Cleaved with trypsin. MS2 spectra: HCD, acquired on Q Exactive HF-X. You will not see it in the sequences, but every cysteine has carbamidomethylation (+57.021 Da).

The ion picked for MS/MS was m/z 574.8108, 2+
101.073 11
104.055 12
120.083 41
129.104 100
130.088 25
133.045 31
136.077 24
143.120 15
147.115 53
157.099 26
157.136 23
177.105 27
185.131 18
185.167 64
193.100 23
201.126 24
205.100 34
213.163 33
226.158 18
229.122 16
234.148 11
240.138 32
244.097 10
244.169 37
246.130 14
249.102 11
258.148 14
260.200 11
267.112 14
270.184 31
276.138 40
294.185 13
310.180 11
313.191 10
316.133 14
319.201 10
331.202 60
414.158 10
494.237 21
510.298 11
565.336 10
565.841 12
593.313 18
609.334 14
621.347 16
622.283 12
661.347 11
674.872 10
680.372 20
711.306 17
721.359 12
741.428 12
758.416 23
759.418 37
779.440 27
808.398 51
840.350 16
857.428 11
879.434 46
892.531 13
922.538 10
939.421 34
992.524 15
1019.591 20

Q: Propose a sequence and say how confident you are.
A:
1. GVLASVQDMTK - 99%

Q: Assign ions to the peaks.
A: a_2 at 129.10 | y_1 at 147.12 | y_7 at 808.40 | y_8 at 879.43 | internal ASV-18 at 240.14 | b_3 at 270.18 | b_2 at 157.10 | y_1-17 at 130.09 | y_4 at 494.24 | y_9 at 992.52 | internal ASV at 258.15 | y_6 at 721.36 | imm M at 104.06 | imm Q at 101.07

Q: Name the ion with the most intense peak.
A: Assignment for m/z 129.104: a_2, i.e. the first 2 residues (GV), charge 1+, minus CO.

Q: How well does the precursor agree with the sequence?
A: The calculated m/z is 574.8026, so the error is +14.2 ppm.

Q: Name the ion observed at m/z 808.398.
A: m/z 808.398: y_7, the last 7 residues (SVQDMTK), charge 1+.